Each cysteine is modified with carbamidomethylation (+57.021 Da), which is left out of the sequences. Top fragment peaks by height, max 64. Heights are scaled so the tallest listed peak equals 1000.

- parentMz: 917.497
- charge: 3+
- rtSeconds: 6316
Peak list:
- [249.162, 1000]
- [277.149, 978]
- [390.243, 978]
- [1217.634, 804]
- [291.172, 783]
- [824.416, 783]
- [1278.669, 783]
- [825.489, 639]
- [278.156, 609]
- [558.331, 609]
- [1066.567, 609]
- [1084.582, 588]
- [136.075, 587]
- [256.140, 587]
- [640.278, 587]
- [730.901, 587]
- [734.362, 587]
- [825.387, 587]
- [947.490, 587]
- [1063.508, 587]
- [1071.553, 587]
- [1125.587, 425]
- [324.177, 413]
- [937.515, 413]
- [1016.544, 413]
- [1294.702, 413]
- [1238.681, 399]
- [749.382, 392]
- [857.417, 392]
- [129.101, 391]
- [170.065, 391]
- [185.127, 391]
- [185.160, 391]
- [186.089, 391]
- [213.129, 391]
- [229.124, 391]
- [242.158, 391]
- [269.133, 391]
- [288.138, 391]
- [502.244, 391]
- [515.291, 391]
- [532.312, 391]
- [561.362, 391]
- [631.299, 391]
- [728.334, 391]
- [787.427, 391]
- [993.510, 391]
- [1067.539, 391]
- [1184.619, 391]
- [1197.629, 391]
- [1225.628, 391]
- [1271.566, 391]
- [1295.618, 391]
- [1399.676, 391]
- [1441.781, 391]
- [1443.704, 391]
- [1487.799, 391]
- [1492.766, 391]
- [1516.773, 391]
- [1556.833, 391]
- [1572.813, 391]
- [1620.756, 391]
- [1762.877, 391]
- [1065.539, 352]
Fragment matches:
- 291.172: y3 +SGK
- 532.312: y5 +LQ
- 824.416: y7 +YE
- 937.515: y8 +L
- 1065.539: y9 +Q
- 390.243: b3 +YLL
- 1572.813: b13
- 129.101: y1-H2O
- 515.291: y5-NH3
- 749.382: b6-NH3
- 1441.781: b12-H2O
- 249.162: a2
- 136.075: Y immonium
Peptide call: YLLVNYVHDVKDILQLYELQSGK
Chance of being right: 90%
Calculated mass: 2749.4691 Da
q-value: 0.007
Order taken from the database: Y1-L3, V4-I13, Y17-E18, L19-Q20, S21-K23

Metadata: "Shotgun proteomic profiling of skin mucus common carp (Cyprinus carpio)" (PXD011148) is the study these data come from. The sample analysed here came from Cyprinus carpio. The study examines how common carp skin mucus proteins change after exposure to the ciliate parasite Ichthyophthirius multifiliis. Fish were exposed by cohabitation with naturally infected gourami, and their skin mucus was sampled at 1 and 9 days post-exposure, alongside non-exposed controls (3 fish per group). Experimental condition: material: skin mucus; treatment: Ichthyophthirius multifiliis exposure by cohabitation; time: 1 day post-exposure; group: exposed 1 day. Proteins were cut into peptides with trypsin. Spectrometer: TripleTOF 5600.